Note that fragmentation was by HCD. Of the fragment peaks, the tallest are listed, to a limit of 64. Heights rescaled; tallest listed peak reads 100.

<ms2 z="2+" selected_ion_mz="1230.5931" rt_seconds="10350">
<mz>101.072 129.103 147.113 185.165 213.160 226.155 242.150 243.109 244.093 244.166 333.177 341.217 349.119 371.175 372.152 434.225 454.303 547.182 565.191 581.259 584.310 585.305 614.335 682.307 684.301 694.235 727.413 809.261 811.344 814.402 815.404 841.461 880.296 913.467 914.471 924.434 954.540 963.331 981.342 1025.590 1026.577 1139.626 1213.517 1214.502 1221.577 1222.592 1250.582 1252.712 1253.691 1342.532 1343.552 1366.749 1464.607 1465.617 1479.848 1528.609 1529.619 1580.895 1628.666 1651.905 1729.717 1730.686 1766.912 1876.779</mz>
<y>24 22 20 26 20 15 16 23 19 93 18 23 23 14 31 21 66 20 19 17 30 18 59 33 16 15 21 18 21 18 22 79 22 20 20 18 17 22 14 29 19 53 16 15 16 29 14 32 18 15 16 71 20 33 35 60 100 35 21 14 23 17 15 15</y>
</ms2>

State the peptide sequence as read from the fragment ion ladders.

The precursor appears at m/z 1230.5931 with charge 2+; its neutral mass is 2459.172 Da.

Take water plus a proton (19.018) as the start and read the y series from the C-terminus:
y1 147.113: +128.095 = K
y2 244.166: +97.053 = P
y4 454.303: +210.137 = a gap (could be L/I + P, in either order)
y5 614.335: +160.032 = C(+57.02)
y6 727.413: +113.078 = L/I
y7 841.461: +114.048 = N
y8 954.540: +113.079 = L/I
y9 1025.590: +71.050 = A
y10 1139.626: +114.036 = N
y11 1252.712: +113.086 = L/I
y12 1366.749: +114.037 = N
y13 1479.848: +113.099 = L/I
y14 1580.895: +101.047 = T
Remainder from the last y ion to MH+: 879.28 = an unresolved gap

b ladder, read from the N-terminal end, beginning with a proton (1.007):
b? 349.119: +348.112 = an unresolved gap
b? 565.191: +216.072 = a gap (could be D + T, or E + S, in either order)
b? 694.235: +129.044 = E
b? 809.261: +115.026 = D
b? 880.296: +71.035 = A
b? 981.342: +101.046 = T

That gives [348.112 Da][216.072 Da]EDATLNLNALNLC[Carbamidomethyl][210.137 Da]PK; these steps do not settle the rest. I and L are not distinguished.

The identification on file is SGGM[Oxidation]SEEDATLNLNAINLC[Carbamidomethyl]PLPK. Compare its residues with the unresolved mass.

348.112 Da is SGGM[Oxidation], whose residues add up to 348.110.
216.072 Da is SE, whose residues add up to 216.075.
210.137 Da is PL, whose residues add up to 210.137.
The whole peptide comes to 2459.167 Da, against 2459.172 measured.

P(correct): 99%
Matched peaks: y2 at 244.166, y7 at 841.461, y12 at 1366.749, y4 at 454.303, y5 at 614.335, y10 at 1139.626, y13 at 1479.848, y14 at 1580.895, y11 at 1252.712, b5-CH4SO at 372.152, y9 at 1025.590, b4 at 349.119, internal-LNL at 341.217, b10-H2O at 963.331, y1-H2O at 129.103, b9 at 880.296, y6 at 727.413, b6-H2O at 547.182, y1 at 147.113, b6 at 565.191, b8 at 809.261, y8 at 954.540, precursor-H2O²⁺ at 1221.577, y2-H2O at 226.155, b7 at 694.235, b10 at 981.342, internal-LC[Carbamidomethyl]P at 371.175, y15 at 1651.905